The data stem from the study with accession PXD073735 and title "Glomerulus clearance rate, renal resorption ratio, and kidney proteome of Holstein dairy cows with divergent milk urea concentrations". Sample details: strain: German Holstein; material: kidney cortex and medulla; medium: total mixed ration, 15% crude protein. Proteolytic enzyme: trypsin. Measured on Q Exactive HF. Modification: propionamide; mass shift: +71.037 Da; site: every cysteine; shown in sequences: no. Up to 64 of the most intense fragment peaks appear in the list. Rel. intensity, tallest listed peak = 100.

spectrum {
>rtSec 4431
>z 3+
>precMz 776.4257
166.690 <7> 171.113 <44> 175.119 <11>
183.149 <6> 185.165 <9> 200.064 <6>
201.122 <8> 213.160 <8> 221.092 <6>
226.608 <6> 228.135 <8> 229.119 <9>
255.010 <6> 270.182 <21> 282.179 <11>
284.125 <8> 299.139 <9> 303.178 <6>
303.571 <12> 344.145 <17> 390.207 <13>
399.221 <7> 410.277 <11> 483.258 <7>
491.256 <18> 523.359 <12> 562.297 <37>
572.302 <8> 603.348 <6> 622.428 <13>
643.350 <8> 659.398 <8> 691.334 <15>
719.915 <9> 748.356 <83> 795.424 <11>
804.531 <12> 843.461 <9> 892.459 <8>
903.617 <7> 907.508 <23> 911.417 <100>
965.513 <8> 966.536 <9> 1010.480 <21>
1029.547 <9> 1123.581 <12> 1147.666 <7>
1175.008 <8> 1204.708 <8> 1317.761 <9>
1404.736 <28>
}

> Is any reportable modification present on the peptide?
The answer is yes: deamidation on Q4.

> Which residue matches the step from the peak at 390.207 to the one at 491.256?
Observed 101.049, residue mass 101.048, matched to threonine (T).

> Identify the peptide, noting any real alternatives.
* AVVQ[Deamidated]DPALKPLALVYGEATSQR, 0.95

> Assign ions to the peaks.
171.113: b2+, 175.119: y1+, 185.165: int(LV-CO), 201.122: int(VQ[Deamidated]-CO), 213.160: int(LV), 221.092: int(YG), 229.119: int(VQ[Deamidated]), 270.182: b3+, 282.179: int(PAL), 284.125: int(DPA), 303.178: y2+, 344.145: int(VQ[Deamidated]D), 390.207: y3+, 399.221: b4+, 410.277: int(PALK), 491.256: y4+, 562.297: y5+, 659.398: b13++, 691.334: y6+, 748.356: y7+, 795.424: b8+, 907.508: y17++, 911.417: y8+, 1010.480: y9+, 1029.547: y19++, 1123.581: y10+, 1204.708: b12+, 1317.761: b13+, 1404.736: y13+

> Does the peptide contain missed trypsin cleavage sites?
No site was missed.